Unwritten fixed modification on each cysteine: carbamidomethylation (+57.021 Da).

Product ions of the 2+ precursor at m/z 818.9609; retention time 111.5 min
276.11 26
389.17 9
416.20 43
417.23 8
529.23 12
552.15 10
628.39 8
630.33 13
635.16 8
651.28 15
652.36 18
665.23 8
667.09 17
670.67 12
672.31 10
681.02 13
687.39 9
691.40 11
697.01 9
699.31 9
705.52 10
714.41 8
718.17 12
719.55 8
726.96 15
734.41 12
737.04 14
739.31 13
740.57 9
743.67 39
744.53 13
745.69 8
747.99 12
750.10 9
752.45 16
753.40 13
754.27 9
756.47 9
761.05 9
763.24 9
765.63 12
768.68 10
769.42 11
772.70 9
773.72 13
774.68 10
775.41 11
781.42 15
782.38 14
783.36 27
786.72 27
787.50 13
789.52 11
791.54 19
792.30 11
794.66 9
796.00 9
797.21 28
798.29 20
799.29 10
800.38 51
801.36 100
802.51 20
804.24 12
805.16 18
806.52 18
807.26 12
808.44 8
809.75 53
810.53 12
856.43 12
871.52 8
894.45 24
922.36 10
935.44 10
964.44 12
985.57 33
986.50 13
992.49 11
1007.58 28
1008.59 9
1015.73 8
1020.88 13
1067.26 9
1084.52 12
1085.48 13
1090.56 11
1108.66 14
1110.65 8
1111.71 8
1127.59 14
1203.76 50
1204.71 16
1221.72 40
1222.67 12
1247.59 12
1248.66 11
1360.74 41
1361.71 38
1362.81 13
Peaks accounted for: 416.20 is y4; 529.23 is y5 +L; 630.33 is y6 +T; 856.43 is y8 +IL; 985.57 is y9 +E; 1127.59 is y11 +AA; 652.36 is b7; 781.42 is b8 +E; 894.45 is b9 +I; 1007.58 is b10 +L; 1108.66 is b11 +T; 1221.72 is b12 +L; 1110.65 is y11-NH3; 1203.76 is b12-H2O; 809.75 is precursor-H2O^2+; 417.23 is y4 isotope; 986.50 is y9 isotope; 1008.59 is b10 isotope; 1204.71 is b12-H2O isotope
Suggested sequence: IDPALAAEILTLPSVN
P(correct): 0.90
Modified residues: none
Elemental formula: C74H125N17O24
Share of listed intensity explained: 26%
Backbone bonds with an ion: 7 of 15
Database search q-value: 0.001
Protein: Aminopeptidase N (pepN, P04825)
Protein positions: 608-623
Observed mass: 1635.907 Da
Cleavage: one end was not made by the enzyme

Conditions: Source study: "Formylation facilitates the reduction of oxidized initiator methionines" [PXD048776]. Sampled organism(s): Escherichia coli. Recorded for this sample: method: C18 nanoLC, Orbitrap Fusion Lumos, positive mode, DDA CID. Proteins were subjected to digestion with trypsin. Fragmented by CID. The fragment scans are low resolution (about ±0.5 m/z).